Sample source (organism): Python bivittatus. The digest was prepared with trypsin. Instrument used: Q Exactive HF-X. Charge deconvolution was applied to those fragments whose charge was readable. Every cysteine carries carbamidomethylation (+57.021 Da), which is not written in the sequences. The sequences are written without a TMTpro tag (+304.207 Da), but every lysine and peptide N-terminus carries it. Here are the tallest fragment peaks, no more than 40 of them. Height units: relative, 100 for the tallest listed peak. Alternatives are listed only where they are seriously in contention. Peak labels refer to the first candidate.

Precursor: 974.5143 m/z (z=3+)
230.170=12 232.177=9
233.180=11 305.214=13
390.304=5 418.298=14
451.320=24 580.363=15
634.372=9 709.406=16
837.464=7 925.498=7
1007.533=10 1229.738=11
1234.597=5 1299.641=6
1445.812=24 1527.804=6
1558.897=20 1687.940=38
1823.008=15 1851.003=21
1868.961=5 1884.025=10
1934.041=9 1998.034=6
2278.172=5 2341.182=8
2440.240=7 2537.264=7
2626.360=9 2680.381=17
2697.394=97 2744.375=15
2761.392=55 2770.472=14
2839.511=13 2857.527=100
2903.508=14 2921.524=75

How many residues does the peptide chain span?
16 residues.

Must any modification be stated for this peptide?
Yes, it carries oxidation on M11.

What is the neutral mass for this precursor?
2920.521 Da, the result of (m/z minus 1.00728) times 3.

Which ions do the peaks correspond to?
451.320 is y1+ +K, 580.363 is y2+ +E, 709.406 is y3+ +E, 837.464 is y4+ +Q, 1234.597 is y7+ +YM[Oxidation]S, 418.298 is b1+ +L, 634.372 is b3+ +SE, 1229.738 is b5+ +YK, 1445.812 is b7+ +SE, 1558.897 is b8+ +L, 1687.940 is b9+ +E, 1851.003 is b10+ +Y, 1998.034 is b11+ +M[Oxidation], 1007.533 is y6-CH4SO+, 1299.641 is y8-CH4SO+, 2440.240 is y15-CH4SO+, 1934.041 is b11-CH4SO+, 2278.172 is b14-CH4SO+, 390.304 is a1+, 1823.008 is a10+, 2921.524 is parent+, 305.214 is intact tag

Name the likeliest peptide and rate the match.
LSEYKSELEYM[Oxidation]SQEEK
Confidence: confident, 99%
Alternative assignments: nothing close

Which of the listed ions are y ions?
y1, y2, y3, y4 and y7.